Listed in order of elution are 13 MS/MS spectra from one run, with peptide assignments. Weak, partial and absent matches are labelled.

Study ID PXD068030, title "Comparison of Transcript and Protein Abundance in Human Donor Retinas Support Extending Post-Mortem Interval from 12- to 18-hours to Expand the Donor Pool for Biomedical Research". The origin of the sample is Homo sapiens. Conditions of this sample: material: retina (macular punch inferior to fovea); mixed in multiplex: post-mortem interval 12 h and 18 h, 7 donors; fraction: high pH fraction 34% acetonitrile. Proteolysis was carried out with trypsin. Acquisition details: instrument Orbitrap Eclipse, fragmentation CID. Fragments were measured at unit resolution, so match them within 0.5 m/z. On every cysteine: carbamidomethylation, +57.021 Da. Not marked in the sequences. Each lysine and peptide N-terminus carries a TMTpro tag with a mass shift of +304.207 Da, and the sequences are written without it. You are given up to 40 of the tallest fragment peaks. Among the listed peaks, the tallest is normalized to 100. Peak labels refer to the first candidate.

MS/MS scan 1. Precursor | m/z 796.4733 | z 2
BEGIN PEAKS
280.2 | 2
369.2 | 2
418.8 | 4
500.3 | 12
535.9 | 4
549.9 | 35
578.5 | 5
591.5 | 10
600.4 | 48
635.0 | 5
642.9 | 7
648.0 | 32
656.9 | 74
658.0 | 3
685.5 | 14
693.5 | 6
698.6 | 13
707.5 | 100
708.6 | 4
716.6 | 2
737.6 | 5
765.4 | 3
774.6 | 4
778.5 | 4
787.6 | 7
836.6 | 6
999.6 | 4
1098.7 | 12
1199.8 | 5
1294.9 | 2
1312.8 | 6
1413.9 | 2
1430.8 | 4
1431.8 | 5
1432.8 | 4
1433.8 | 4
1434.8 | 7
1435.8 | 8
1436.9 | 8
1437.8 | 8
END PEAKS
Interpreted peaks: 280.2 is y2, 549.9 is b4^2, 591.5 is b5-H2O^2, 600.4 is b5^2, 648.0 is b6-H2O^2, 656.9 is b6^2, 698.6 is b7-H2O^2, 707.5 is b7^2, 737.6 is b1, 787.6 is prec-H2O^2, 836.6 is b2, 999.6 is b3, 1098.7 is b4, 1199.8 is b5, 1294.9 is b6-H2O, 1312.8 is b6, 1413.9 is b7
Possible identities:
1. KVYVTLTC: high
Modified residues: only the fixed ones
Chemical formula: C60[13C]14H124N12[15N]4O19S
Intensity explained: 74%
Order not shown by the fragments: none

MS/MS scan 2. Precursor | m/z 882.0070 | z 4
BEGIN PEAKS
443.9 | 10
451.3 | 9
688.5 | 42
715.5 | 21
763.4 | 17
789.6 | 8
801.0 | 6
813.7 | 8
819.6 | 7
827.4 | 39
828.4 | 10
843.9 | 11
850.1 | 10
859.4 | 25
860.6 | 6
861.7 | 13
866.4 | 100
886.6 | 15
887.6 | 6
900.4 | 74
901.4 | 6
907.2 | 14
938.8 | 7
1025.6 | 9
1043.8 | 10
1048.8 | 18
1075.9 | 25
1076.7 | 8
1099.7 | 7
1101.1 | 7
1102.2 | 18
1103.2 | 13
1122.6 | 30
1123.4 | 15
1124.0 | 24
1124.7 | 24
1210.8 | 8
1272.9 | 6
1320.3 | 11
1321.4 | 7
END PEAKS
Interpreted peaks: 443.9 is y5^2, 451.3 is y1, 688.5 is y7^2, 715.5 is b7^2, 789.6 is y4, 813.7 is b9^2, 819.6 is y9^2, 827.4 is b4, 828.4 is b4 13C, 843.9 is y14^3, 866.4 is b5-H2O, 886.6 is y5, 887.6 is y5 13C, 900.4 is y16^3, 938.8 is y17^3, 1025.6 is y19^3 or b19^3, 1048.8 is y13^2, 1075.9 is b13^2, 1320.3 is b15^2
Possible identities:
1. M[+15.9949]MEN[+0.9840]GIKPVYVFDGKPPQLK: low
2. MM[+15.9949]EN[+0.9840]GIKPVYVFDGKPPQLK: low

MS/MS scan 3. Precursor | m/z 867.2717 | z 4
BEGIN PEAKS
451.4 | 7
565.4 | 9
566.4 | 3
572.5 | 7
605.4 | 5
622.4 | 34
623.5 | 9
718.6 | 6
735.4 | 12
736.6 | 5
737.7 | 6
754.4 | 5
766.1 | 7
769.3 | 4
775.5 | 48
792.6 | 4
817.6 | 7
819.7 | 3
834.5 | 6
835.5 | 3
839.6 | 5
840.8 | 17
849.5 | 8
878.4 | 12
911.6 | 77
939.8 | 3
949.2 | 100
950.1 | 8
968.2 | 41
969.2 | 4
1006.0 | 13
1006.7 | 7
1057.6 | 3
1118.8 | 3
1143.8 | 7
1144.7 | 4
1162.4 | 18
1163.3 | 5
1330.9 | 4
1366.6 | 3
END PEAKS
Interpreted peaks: 451.4 is y1, 565.4 is y2, 566.4 is y2 13C, 572.5 is y8^2, 605.4 is y3-NH3, 622.4 is y3, 623.5 is y3 13C, 735.4 is y4, 736.6 is y4 13C, 775.5 is b15^3, 817.6 is y5-NH3, 834.5 is y5, 835.5 is y5 13C, 840.8 is b17^3, 878.4 is b18^3, 911.6 is b19^3, 949.2 is b20^3, 968.2 is b21^3, 1006.0 is b22^3, 1143.8 is y8, 1144.7 is y8 13C, 1162.4 is b15^2, 1366.6 is b19^2
Possible identities:
1. N[+0.9840]ELHNLLDKPQLQGIPVLVLGNK: low
2. NELHN[+0.9840]LLDKPQLQGIPVLVLGNK: very low
3. NELHNLLDKPQLQ[+0.9840]GIPVLVLGNK: very low
4. NELHNLLDKPQ[+0.9840]LQGIPVLVLGNK: very low

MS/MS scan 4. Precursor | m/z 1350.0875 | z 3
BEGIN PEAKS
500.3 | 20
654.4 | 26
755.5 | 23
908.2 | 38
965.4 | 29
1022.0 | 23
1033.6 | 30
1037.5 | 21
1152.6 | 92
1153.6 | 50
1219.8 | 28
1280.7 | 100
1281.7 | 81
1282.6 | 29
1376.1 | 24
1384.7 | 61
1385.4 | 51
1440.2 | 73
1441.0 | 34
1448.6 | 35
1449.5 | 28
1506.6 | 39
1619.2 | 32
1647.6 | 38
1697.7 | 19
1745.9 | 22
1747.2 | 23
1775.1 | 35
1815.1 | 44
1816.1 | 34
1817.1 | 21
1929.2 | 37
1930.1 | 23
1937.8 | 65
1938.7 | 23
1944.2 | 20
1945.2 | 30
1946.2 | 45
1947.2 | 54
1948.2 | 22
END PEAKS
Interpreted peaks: 500.3 is y4, 654.4 is b3, 755.5 is b4, 908.2 is y14^2, 965.4 is y15^2, 1022.0 is y16^2, 1033.6 is y6, 1037.5 is b8, 1152.6 is b9, 1153.6 is b9 13C, 1219.8 is y8, 1280.7 is b10, 1281.7 is b10 13C, 1376.1 is y23-H2O^2, 1384.7 is y23^2, 1448.6 is y24^2, 1506.6 is y25^2, 1619.2 is y28^2, 1647.6 is y29^2, 1697.7 is y30^2, 1745.9 is b15, 1747.2 is y31^2, 1775.1 is b29^2, 1815.1 is y14, 1816.1 is y14 13C, 1937.8 is b32^2
Possible identities:
1. YSVTGPGADQPPTGIFIIN[+0.9840]PISGQLSVTKPLDR: medium
2. YSVTGPGADQPPTGIFIINPISGQLSVTKPLDR via the M+1 peak: very low
3. YSVTGPGADQPPTGIFIINPISGQ[+0.9840]LSVTKPLDR: very low

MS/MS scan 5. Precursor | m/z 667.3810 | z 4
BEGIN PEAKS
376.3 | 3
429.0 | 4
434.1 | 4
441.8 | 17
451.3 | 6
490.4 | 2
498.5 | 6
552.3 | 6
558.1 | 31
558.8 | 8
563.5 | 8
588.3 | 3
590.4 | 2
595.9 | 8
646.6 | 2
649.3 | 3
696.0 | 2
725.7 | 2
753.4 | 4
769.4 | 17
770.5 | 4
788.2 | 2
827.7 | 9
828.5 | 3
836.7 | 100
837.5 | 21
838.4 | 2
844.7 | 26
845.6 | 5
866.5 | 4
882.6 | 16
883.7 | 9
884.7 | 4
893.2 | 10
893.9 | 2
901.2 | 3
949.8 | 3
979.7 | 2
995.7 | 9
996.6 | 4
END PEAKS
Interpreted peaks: 441.8 is b5^2, 558.1 is y14^3, 588.3 is b3-H2O, 646.6 is y10^2, 769.4 is b4, 770.5 is b4 13C, 788.2 is y13^2, 827.7 is y14-H2O^2, 836.7 is y14^2, 882.6 is b5, 883.7 is b5 13C, 893.2 is y15^2, 949.8 is y16^2, 995.7 is b6, 996.6 is b6 13C
Possible identities:
1. TLSYLLPAIVHIN[+0.9840]HQPFLER: low
2. TLSYLLPAIVHINHQ[+0.9840]PFLER: very low

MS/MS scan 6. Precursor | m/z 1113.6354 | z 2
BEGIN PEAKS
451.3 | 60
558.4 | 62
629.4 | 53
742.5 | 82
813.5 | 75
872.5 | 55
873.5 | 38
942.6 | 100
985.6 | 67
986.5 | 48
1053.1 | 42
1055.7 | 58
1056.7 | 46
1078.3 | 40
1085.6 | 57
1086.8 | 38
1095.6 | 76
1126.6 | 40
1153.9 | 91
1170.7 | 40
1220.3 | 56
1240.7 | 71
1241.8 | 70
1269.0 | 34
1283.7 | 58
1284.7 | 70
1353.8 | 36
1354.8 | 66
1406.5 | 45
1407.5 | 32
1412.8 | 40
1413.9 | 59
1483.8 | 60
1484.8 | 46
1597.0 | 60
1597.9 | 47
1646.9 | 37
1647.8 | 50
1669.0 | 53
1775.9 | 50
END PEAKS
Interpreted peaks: 451.3 is y1, 558.4 is b3, 629.4 is b4, 742.5 is y3, 813.5 is y4, 872.5 is b6, 873.5 is b6 13C, 942.6 is y5, 985.6 is b7, 986.5 is b7 13C, 1055.7 is y6, 1056.7 is y6 13C, 1126.6 is y7, 1170.7 is b9, 1240.7 is y8, 1241.8 is y8 13C, 1283.7 is b10, 1353.8 is y9, 1412.8 is b11, 1483.8 is b12, 1484.8 is b12 13C, 1597.0 is y11, 1597.9 is y11 13C, 1646.9 is b13
Possible identities:
1. GPVAGWINALEAYQK via the M+1 peak: high
Modified residues: only the fixed ones
Chemical formula: C91[13C]14H163N21[15N]4O27
Intensity explained: 61%
Order not shown by the fragments: G1-V3, G5-W6

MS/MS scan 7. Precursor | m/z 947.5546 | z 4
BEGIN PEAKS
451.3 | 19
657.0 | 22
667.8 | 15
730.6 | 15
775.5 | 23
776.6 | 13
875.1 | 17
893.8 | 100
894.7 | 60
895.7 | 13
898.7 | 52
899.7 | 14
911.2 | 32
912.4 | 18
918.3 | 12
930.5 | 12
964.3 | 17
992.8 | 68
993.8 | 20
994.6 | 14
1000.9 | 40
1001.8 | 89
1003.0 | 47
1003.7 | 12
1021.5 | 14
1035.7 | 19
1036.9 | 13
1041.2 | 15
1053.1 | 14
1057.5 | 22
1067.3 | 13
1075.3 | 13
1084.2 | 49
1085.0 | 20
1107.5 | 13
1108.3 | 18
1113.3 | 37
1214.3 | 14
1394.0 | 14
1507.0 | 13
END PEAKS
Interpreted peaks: 451.3 is y1, 657.0 is b10^2, 730.6 is b11^2, 775.5 is y4, 776.6 is y4 13C, 893.8 is b14^2, 911.2 is y19^3, 1000.9 is y12^2, 1001.8 is y6, 1003.0 is y6 13C, 1057.5 is b7, 1108.3 is y14^2, 1394.0 is b20^2, 1507.0 is b22^2
Possible identities:
1. NLISPDLGVVFLN[+0.9840]VPENLKNPEPNIK: very low
2. NLISPDLGVVFLNVPENLKNPEPNIK via the M+1 peak: very low

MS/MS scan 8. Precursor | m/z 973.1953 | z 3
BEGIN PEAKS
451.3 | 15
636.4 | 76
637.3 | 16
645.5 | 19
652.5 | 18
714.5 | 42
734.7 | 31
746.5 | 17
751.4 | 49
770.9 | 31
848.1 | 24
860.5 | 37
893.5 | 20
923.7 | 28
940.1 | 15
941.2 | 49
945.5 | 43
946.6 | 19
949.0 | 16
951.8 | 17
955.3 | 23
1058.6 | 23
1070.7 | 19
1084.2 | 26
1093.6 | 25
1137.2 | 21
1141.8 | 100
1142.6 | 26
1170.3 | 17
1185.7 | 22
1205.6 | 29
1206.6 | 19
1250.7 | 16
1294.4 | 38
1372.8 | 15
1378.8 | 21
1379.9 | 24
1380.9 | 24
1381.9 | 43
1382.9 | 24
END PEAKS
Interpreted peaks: 451.3 is y1, 636.4 is y4, 637.3 is y4 13C, 645.5 is b3, 714.5 is b9^2, 746.5 is b4, 751.4 is y5, 770.9 is b10^2, 848.1 is b12-H2O^2, 893.5 is b5, 945.5 is y7, 946.6 is y7 13C, 1058.6 is y8, 1084.2 is b16^2, 1137.2 is y18^2, 1141.8 is b17^2, 1170.3 is b18^2, 1185.7 is b7, 1205.6 is y9, 1206.6 is y9 13C, 1250.7 is y20^2
Possible identities:
1. LNITFYENQITAFLGHN[+0.9840]GAGK: high
Modified residues: deamidation on N17
Chemical formula: C121[13C]14H207N29[15N]4O38
Intensity explained: 57%
Order not shown by the fragments: N2-I3, Y6-E7, N8-Q9, T11-A12, G15-H16, A19-G20

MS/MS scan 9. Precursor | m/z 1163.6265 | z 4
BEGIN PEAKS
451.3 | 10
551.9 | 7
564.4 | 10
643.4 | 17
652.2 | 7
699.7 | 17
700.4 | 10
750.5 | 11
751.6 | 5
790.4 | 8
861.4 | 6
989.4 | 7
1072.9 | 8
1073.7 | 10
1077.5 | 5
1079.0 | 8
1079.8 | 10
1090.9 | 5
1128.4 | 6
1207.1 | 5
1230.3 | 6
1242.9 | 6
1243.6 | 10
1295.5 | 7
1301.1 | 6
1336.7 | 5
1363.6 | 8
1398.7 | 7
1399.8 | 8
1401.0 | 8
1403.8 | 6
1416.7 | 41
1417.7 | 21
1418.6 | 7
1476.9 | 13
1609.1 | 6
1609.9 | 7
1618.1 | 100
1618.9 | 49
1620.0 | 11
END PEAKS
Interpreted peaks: 451.3 is y1, 564.4 is y2, 750.5 is y3, 751.6 is y3 13C, 790.4 is b4, 861.4 is b5, 989.4 is b6, 1077.5 is y7, 1230.3 is y20^2, 1363.6 is y10, 1398.7 is b10-H2O, 1399.8 is b10-NH3, 1416.7 is b10, 1417.7 is b10 13C, 1476.9 is y11 or y25^2, 1618.1 is y28^2
Possible identities:
1. IDAWAQLNSIPGQFTGSTGVQVLTQEQLANTGAQAWIK via the M+1 peak: medium

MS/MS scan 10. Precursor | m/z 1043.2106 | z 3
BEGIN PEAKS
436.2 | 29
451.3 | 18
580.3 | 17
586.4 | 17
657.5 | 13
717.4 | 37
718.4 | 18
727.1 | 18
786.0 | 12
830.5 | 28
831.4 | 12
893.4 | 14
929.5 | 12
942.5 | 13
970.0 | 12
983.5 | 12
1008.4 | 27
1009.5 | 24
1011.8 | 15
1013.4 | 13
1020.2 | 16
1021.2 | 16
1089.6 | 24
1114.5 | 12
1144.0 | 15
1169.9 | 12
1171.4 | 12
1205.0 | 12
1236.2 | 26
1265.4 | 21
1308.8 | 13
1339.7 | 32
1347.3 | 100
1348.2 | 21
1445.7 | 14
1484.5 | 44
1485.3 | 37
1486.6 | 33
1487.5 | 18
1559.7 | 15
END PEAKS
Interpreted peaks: 436.2 is b1, 451.3 is y1, 580.3 is y2, 586.4 is y12^3 or b7^2, 717.4 is y3, 718.4 is y3 13C, 727.1 is b10-H2O^2, 830.5 is y4, 831.4 is y4 13C, 893.4 is b5, 929.5 is y5, 970.0 is y14-H2O^2, 1008.4 is b6, 1020.2 is b15^2, 1089.6 is y6, 1171.4 is b7, 1445.7 is y9
Possible identities:
1. MPCAEDYLSVVLN[+0.9840]QLCVLHEK: medium
2. MPCAEDYLSVVLNQ[+0.9840]LCVLHEK: very low

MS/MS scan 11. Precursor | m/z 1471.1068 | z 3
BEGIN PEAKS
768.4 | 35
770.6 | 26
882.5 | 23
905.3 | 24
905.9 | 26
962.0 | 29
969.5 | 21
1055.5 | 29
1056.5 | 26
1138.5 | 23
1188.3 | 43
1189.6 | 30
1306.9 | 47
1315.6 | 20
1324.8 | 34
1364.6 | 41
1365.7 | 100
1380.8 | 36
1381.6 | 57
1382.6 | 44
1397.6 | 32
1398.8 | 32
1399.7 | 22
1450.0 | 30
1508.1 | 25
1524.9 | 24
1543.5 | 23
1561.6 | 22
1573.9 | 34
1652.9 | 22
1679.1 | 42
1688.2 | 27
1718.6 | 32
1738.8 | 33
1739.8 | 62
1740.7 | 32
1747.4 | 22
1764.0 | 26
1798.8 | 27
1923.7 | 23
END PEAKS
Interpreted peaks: 768.4 is y4, 905.3 is y15^2, 962.0 is y16^2, 1055.5 is y7, 1188.3 is b19^2, 1306.9 is y22^2, 1364.6 is b10, 1365.7 is b23^2, 1397.6 is y10, 1398.8 is y10 13C, 1738.8 is y14, 1798.8 is b14
Possible identities:
1. VGASNYLQQVVSTFSDM[+15.9949]NIILAGGQVDNLSSLTSEK via the M+1 peak: very low
2. VGASN[+0.9840]YLQQVVSTFSDM[+15.9949]NIILAGGQVDNLSSLTSEK: very low

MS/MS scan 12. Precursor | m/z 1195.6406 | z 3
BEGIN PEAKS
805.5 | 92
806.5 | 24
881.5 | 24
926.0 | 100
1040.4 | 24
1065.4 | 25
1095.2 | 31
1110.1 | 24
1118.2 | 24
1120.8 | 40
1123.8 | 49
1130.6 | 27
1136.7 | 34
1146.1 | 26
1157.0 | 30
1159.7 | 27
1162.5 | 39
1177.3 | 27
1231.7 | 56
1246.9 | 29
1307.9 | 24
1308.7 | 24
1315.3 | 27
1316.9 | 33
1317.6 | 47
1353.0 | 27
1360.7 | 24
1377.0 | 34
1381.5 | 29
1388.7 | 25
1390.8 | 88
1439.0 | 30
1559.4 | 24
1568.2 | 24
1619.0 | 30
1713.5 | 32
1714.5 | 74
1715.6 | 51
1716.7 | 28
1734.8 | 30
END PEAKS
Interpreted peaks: -
Possible identities: none found

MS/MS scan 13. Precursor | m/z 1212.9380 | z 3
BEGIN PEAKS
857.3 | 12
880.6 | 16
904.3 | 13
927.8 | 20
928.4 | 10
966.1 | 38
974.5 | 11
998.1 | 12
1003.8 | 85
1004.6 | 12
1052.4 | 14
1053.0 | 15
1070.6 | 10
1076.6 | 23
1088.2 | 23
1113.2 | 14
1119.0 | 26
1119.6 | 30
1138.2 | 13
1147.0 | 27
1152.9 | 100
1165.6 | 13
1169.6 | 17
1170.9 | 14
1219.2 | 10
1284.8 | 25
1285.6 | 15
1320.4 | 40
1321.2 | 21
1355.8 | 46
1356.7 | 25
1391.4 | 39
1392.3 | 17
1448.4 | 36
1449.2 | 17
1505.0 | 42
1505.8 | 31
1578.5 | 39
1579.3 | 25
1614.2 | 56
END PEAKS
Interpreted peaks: 880.6 is b20^3, 904.3 is b21^3, 966.1 is b23^3, 1003.8 is b24^3, 1076.6 is y19^2 or b26^3, 1088.2 is b16^2, 1152.9 is b28^3, 1169.6 is b17^2, 1219.2 is b18^2, 1284.8 is b19^2, 1320.4 is b20^2, 1355.8 is b21^2, 1391.4 is b22^2, 1448.4 is b23^2, 1505.0 is b24^2, 1578.5 is b25^2, 1614.2 is b26^2
Possible identities:
1. CPHPLTFDVNNPLHLDYVMAAANLFAQTY: fairly high
Modified residues: only the fixed ones
Chemical formula: C160[13C]7H247N39[15N]2O46S2
Intensity explained: 62%
Order not shown by the fragments: C1-D16, Q27-T28